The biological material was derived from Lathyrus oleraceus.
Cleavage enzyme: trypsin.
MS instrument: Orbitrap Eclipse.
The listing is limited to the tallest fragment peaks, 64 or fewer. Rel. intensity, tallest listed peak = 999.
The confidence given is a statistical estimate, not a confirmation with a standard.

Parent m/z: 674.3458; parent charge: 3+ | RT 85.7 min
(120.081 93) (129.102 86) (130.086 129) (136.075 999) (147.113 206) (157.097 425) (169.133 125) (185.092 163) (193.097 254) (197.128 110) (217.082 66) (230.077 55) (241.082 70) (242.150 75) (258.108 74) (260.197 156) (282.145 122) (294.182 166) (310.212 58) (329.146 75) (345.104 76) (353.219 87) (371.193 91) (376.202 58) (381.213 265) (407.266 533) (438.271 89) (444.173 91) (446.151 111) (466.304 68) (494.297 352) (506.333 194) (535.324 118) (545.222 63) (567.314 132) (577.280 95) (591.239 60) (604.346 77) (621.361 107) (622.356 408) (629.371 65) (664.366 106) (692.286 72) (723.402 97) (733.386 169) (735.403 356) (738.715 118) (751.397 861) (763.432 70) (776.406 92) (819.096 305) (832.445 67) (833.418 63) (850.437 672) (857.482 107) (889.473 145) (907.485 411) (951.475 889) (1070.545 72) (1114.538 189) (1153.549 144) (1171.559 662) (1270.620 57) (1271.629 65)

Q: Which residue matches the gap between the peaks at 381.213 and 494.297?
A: That is a gap of 113.084, so it matches leucine or isoleucine (L/I) (residue mass 113.084).

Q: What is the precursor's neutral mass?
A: Neutral mass: 2020.016 Da; formula: (m/z − 1.00728) × 3.

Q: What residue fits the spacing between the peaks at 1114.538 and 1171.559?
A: The residue mass of glycine (G) is 57.021, which matches the gap of 57.021.

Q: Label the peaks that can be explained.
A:
* 147.11 = y1 +K
* 260.20 = y2 +I
* 407.27 = y3 +F
* 506.33 = y4 +V
* 621.36 = y5 +D
* 735.40 = y6 +N
* 850.44 = y7 +D
* 951.48 = y8 +T
* 1114.54 = y9 +Y
* 1171.56 = y10 +G
* 1270.62 = y11 +V
* 185.09 = b2 +SP
* 282.15 = b3 +P
* 381.21 = b4 +V
* 494.30 = b5 +L
* 622.36 = b6 +Q
* 751.40 = b7 +E
* 907.49 = b9 +VG
* 1070.55 = b10 +Y
* 129.10 = y1-H2O
* 130.09 = y1-NH3
* 1153.55 = y10-H2O
* 577.28 = y10-H2O²⁺
* 604.35 = b6-H2O
* 733.39 = b7-H2O
* 889.47 = b9-H2O
* 157.10 = a2
* 353.22 = a4
* 466.30 = a5
* 723.40 = a7
* 169.13 = int. PV-CO
* 197.13 = int. PV
* 217.08 = int. TD
* 230.08 = int. DN
* 242.15 = int. LQ
* 258.11 = int. QE
* 294.18 = int. PPV
* 310.21 = int. PVL
* 329.15 = int. NDV
* 345.10 = int. DND
* 371.19 = int. LQE
* 438.27 = int. PVLQ
* 444.17 = int. DNDV
* 446.15 = int. TDND
* 535.32 = int. PPVLQ
* 567.31 = int. PVLQE
* 664.37 = int. PPVLQE
* 120.08 = imm F
* 136.08 = imm Y
* 1271.63 = y11 isotope

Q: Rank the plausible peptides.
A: SPPVLQEVGYTDNDVFIK
Estimated probability: 0.98
Close rivals: none

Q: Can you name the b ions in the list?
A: b2, b3, b4, b5, b6, b7, b9 and b10.

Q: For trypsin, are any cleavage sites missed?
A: There are none.